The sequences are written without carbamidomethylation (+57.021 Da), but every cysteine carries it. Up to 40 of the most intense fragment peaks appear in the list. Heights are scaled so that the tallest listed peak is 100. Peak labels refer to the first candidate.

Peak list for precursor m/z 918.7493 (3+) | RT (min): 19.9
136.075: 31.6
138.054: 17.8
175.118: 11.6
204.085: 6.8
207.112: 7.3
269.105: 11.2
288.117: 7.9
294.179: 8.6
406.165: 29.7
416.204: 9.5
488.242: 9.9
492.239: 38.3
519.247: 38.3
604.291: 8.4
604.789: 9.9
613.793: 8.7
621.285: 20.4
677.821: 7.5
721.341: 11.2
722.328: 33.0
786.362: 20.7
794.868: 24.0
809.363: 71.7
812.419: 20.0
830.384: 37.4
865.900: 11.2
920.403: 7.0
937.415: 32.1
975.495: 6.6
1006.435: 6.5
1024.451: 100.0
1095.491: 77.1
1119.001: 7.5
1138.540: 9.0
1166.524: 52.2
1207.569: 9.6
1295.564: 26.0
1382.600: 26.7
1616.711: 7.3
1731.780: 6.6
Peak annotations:
175.118 y1 +R
492.239 y4 +STE
621.285 y5 +E
722.328 y6 +T
809.363 y7 +S
937.415 y8 +Q
1024.451 y9 +S
1095.491 y10 +A
1166.524 y11 +A
1295.564 y12 +E
1382.600 y13 +S
1616.711 y15 +SF
269.105 b2 +MH
406.165 b3 +H
519.247 b4 +L
812.419 b7 +PPV
975.495 b8 +Y
488.242 b8²⁺
1138.540 b9 +Y
794.868 b13²⁺
830.384 b14²⁺ +A
865.900 b15²⁺ +A
920.403 y8-NH3
1006.435 y9-H2O
1207.569 b10-H2O
604.291 b10-H2O²⁺
677.821 b11-H2O²⁺
721.341 b12-H2O²⁺
288.117 int(SEA)
294.179 int(PPV)
136.075 immonium Y
604.789 b10-H2O²⁺ iso1
Best hit: MHHLPPVYYSFSEAASQSTESTER (0.99)
Modifications: none | Elemental formula: C120H176N32O41S | Precursor mass error: -4.7 ppm | Explained intensity: 90% | Bonds covered: 17 of 23 | Organism: Mus musculus | Precursor neutral mass: 2753.226 Da | Cleavage: one end was not made by the enzyme | Order not fixed by the main ion series: M1-H2, P5-V7, S10-F11, S21-E23

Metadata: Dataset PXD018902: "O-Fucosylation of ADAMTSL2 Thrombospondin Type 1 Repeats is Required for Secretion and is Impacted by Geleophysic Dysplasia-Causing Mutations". Organism: Mus musculus. Recorded for this sample: strain: HEK293T (expression host); material: purified recombinant ADAMTSL2-Myc-6xHis protein. The peptides result from digestion with trypsin. Spectra from Q Exactive, fragmentation method HCD.